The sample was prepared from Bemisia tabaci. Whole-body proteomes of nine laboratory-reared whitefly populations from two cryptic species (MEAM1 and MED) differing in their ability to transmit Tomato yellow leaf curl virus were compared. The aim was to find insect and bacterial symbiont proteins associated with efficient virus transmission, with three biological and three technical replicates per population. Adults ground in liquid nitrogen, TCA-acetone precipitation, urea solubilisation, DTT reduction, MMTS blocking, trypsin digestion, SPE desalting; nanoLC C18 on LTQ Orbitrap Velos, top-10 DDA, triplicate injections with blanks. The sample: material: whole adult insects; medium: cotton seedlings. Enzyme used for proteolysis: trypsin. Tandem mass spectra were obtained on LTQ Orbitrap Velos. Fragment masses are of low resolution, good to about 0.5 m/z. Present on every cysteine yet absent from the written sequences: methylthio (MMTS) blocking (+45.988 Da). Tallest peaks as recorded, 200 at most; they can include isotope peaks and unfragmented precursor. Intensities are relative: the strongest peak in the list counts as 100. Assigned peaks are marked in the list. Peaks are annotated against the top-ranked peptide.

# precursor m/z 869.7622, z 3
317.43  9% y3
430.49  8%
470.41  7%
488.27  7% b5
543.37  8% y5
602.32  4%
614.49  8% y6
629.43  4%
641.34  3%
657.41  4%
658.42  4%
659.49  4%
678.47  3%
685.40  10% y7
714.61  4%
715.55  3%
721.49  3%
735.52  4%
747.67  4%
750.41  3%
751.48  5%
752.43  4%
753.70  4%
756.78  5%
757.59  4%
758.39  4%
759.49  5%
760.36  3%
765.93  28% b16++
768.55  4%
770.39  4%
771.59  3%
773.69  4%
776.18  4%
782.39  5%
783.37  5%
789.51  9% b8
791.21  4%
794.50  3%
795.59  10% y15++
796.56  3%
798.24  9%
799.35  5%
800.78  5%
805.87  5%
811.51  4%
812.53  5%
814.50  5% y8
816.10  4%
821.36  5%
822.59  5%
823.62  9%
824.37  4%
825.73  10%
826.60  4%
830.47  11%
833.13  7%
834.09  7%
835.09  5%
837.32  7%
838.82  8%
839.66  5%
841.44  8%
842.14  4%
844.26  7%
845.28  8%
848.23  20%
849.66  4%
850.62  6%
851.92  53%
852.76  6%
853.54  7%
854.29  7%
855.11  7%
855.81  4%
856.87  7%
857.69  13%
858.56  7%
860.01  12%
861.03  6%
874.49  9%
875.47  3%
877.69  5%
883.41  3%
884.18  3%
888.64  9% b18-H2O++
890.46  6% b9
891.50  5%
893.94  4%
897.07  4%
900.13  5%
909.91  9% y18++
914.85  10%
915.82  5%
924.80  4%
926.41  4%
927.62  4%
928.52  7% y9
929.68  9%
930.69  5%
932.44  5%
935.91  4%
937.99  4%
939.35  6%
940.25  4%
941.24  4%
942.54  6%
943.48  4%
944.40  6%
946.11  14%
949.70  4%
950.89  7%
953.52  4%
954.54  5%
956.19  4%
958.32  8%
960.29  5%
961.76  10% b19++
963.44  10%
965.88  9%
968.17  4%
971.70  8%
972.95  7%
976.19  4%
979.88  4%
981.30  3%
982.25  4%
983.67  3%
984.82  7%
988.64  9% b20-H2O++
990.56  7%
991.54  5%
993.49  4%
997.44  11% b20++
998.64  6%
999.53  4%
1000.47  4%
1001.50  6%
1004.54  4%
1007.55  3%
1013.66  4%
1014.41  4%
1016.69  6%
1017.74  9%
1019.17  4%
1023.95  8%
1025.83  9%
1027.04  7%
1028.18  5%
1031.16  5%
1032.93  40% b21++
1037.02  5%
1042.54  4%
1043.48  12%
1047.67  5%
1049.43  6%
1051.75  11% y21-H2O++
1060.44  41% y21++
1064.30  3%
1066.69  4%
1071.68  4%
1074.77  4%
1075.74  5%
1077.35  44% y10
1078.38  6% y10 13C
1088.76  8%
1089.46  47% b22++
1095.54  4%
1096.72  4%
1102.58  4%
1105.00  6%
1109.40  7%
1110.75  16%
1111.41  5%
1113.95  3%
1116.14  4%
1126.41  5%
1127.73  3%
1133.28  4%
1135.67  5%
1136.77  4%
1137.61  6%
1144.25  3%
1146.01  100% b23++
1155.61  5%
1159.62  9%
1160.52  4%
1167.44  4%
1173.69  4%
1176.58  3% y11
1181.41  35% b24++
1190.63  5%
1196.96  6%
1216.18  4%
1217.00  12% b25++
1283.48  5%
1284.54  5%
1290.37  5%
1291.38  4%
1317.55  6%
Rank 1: MAALTPGFTGADIANVCNEAALIAAR, probability 99%
Elemental formula: C111H183N31O35S3 | Monoisotopic mass: 2606.2655 Da | Mass error: -0.3 ppm | Intensity explained: 33% | Bonds covered: 15 of 25 | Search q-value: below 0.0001 | Protein match: AAA+ ATPase domain-containing protein (BEMITA_LOCUS2929, A0A9P0G0W3) | Organism: Bemisia tabaci | Precursor neutral mass: 2606.265 Da | Order not fixed by the main ion series: M1-T5, P6-F8, G10-A11, D12-N15